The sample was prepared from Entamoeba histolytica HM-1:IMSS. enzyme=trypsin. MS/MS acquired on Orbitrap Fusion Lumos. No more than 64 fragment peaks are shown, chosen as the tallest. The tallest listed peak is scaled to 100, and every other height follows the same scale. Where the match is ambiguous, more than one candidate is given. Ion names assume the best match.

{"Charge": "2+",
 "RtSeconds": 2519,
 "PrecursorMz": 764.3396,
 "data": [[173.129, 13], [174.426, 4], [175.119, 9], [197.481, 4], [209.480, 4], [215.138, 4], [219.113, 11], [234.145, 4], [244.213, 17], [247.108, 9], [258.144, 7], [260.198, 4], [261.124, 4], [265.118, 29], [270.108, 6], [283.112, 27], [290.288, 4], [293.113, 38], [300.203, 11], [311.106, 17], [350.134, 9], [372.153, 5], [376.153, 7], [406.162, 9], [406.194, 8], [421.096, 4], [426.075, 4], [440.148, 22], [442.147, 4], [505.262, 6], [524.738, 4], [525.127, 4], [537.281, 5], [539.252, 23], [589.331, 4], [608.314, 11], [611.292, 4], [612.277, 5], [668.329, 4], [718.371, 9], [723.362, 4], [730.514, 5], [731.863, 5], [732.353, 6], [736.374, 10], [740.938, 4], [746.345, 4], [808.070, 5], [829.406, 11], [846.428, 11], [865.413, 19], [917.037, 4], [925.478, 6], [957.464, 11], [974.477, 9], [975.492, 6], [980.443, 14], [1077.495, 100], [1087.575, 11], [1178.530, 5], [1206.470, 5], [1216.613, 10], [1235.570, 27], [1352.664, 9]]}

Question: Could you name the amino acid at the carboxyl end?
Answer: Residue: arginine (R).

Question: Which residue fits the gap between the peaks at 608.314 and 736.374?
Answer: The step is 128.060; glutamine (Q) has residue mass 128.059 and matches it.

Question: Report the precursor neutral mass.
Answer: Subtract 1.00728 from the m/z and multiply the result by 2: 1526.665 Da.

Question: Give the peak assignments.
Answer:
- 1077.495: y9
- 293.113: b2
- 265.118: a2
- 1235.570: y11
- 539.252: y9^2
- 865.413: y7
- 980.443: y8
- 608.314: y5
- 736.374: y6
- 175.119: y1
- 350.134: b3
- 537.281: y4

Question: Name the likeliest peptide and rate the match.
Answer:
1. YEGTPDEQATNFR (very strong, 99%)

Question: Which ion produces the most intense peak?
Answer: m/z 1077.495 is due to y9, that is, the last 9 residues (PDEQATNFR), charge 1+.

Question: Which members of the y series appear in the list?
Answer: y1, y4, y5, y6, y7, y8, y9 and y11.

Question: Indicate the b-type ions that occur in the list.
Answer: b2 and b3.

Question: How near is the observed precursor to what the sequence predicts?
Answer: Theory gives m/z 764.3392; the error is then +0.6 ppm.